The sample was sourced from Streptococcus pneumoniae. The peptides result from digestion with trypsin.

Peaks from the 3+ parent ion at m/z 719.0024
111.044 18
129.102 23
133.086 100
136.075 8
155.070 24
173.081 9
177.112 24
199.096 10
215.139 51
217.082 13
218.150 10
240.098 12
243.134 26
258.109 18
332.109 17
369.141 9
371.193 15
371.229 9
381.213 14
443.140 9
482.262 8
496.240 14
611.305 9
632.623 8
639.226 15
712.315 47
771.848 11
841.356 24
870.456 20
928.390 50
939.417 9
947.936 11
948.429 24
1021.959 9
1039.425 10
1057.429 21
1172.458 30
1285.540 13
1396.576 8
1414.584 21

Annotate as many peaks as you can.
218.150 → y2
381.213 → y3
496.240 → y4
712.315 → y6
841.356 → y7
928.390 → y8
1057.429 → y9
1172.458 → y10
1285.540 → y11
1414.584 → y12
771.848 → y13²⁺
243.134 → b2
371.193 → b3
870.456 → b7
129.102 → y1-H2O
1039.425 → y9-H2O
1396.576 → y12-H2O
947.936 → y16-H2O²⁺
948.429 → y16-NH3²⁺
215.139 → a2
217.082 → ES internal
240.098 → EQ-H2O internal
258.109 → EQ internal
332.109 → DES internal
371.229 → ELK internal
136.075 → imm(Y)

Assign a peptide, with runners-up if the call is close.
LEQELKEIDESESEDYAK (confident)

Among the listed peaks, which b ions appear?
b2, b3 and b7.

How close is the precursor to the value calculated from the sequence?
The error is +0.1 ppm relative to the theoretical m/z of 719.0023.

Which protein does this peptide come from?
Surface protein pspA (pspA, Q8DRI0), residues 219 to 236.